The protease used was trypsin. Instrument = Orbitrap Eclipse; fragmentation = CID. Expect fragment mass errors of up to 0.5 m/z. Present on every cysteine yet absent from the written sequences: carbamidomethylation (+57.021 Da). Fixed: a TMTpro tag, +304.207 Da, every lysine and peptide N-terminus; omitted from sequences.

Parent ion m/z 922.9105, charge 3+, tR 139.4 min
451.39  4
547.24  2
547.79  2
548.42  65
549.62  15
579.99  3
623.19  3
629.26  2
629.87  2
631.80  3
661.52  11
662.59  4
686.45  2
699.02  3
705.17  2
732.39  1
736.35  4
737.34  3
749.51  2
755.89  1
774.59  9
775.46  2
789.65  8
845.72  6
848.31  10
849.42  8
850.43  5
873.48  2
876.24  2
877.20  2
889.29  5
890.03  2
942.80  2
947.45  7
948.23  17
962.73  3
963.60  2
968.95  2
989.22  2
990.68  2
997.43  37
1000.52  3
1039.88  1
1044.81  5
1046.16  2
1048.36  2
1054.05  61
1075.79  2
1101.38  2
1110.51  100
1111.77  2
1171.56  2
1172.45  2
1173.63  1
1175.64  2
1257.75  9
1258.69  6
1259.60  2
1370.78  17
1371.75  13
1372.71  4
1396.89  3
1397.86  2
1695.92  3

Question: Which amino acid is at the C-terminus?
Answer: K, that is, lysine.

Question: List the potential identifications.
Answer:
- LGGVTIAQGGVLPNIQAVLLPK	99%

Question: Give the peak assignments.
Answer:
y1 451.39
y2 548.42
y2 iso1 549.62
y3 661.52
y3 iso1 662.59
y10++ 699.02
y4 774.59
y4 iso1 775.46
b6 845.72
b15++ 848.31
b18++ 997.43
b19++ 1054.05
b20-H2O++ 1101.38
b20++ 1110.51
b11 1257.75
b11 iso1 1258.69
b12 1370.78
b12 iso1 1371.75
y10 1396.89
y10 iso1 1397.86